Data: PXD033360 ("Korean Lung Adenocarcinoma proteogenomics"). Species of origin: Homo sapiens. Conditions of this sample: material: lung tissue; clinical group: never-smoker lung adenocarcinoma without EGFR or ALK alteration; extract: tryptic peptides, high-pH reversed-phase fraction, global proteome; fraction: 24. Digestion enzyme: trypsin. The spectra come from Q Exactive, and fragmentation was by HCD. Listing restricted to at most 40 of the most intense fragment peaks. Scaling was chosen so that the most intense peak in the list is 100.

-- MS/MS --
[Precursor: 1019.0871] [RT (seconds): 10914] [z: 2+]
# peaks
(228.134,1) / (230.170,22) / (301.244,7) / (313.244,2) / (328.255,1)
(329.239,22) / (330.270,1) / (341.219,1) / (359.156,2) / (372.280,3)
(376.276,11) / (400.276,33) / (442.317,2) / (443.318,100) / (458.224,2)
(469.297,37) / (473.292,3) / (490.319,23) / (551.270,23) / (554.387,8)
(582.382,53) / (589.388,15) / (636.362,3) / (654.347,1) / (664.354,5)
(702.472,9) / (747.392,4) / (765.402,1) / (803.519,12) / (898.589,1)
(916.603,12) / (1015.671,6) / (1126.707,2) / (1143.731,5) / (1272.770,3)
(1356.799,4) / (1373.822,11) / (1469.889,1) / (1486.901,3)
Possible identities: {"(tmt)-VAC(triox)ITEQVLTLVNK(tmt)": "strong, 90%"}
PTMs: a TMT 6/10/11-plex tag on the N-terminus, trioxidation on C3 and a TMT 6/10/11-plex tag on K14 | Precursor error: +0.2 ppm | Bond coverage: 13 of 13
Interpreted peaks: {"y1": 376.276, "y2": 490.319, "y3": 589.388, "y4": 702.472, "y5": 803.519, "y6": 916.603, "y7": 1015.671, "y8": 1143.731, "y9": 1272.770, "y10": 1373.822, "y11": 1486.901, "b1": 329.239, "b2": 400.276, "b3": 551.270, "b4": 664.354, "b5": 765.402, "y2-NH3": 473.292, "y6-H2O": 898.589, "y8-NH3": 1126.707, "y10-NH3": 1356.799, "y11-NH3": 1469.889, "b5-H2O": 747.392, "a1": 301.244, "a2": 372.280, "a4": 636.362, "int QV": 228.134, "int QVL": 341.219, "int TEQ": 359.156, "int TEQV": 458.224, "cleaved tag": 230.170}